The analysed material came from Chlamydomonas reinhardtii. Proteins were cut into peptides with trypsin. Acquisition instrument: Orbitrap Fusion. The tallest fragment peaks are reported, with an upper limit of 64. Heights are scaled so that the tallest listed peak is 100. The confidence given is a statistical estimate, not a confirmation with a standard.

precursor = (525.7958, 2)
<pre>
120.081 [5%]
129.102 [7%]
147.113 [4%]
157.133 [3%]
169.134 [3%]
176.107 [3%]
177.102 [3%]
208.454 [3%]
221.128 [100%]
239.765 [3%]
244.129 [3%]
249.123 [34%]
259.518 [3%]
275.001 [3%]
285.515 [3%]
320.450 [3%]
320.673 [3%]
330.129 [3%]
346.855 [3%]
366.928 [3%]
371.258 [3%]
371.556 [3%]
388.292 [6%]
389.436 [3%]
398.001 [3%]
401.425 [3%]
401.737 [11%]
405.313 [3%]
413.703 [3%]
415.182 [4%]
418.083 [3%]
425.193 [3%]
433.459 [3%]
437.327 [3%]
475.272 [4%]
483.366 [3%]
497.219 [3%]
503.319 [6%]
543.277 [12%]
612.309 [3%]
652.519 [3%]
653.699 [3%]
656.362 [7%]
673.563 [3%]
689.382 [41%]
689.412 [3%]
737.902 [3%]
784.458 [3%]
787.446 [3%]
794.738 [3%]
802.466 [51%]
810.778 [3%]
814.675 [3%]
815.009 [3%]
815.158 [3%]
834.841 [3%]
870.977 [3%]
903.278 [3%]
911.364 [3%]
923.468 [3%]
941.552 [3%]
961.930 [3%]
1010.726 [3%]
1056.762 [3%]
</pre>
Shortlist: {"TFLGEDKLK": "secure, 99%"}
Modifications: none
Molecular formula: C48H79N11O15
Theoretical neutral mass: 1049.5757 Da
Error: +1.3 ppm
Source protein: Phosphomannomutase (CHLRE_14g626900v5, A0A2K3CYC9)
Position in protein: 88-96
Species: Chlamydomonas reinhardtii
Fragment annotation: 120.081 -> immonium F; 129.102 -> y1-H2O; 147.113 -> y1; 221.128 -> a2; 244.129 -> int(DK); 249.123 -> b2; 388.292 -> y3; 401.737 -> y7++; 415.182 -> int(LGED); 475.272 -> y8++; 503.319 -> y4; 689.382 -> y6; 784.458 -> y7-H2O; 802.466 -> y7